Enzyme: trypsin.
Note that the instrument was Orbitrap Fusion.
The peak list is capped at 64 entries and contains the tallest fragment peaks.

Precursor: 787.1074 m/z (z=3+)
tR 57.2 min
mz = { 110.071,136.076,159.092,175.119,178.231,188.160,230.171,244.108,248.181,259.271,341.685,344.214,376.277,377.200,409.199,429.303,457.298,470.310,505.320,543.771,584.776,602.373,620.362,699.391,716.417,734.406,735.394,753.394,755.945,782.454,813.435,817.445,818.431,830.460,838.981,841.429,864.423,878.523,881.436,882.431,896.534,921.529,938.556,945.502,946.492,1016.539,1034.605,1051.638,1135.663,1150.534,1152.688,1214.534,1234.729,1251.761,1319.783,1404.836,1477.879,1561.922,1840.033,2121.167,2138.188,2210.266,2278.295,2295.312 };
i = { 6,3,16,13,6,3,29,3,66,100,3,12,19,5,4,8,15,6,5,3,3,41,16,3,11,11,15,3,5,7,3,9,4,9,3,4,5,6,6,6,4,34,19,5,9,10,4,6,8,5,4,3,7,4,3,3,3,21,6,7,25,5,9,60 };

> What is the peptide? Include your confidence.
[TMT6plex]-NIYNM[Oxidation]QVVTIPTNRPVVR
Match confidence: 99%

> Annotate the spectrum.
y8-NH3	921.529
cleaved tag	230.171
y14-CH4SO	1561.922
y8	938.556
b3	620.362
b2	457.298
y1	175.119
b1	344.214
b4	734.406
b5-CH4SO	817.445
a2	429.303
y10-NH3	1135.663
y11-NH3	1234.729
y4	470.310
b5 isotope	882.431
b5	881.436
y9	1051.638
b6-CH4SO	945.502
y10	1152.688
y9-NH3	1034.605
y11	1251.761
imm. Y	136.076

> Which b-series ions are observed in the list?
b1, b2, b3, b4 and b5.

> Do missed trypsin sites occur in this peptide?
Zero missed sites.

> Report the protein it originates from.
Protein translocase subunit SecA (secA, P28366), residues 383 to 400.

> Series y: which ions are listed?
y1, y4, y8, y9, y10 and y11.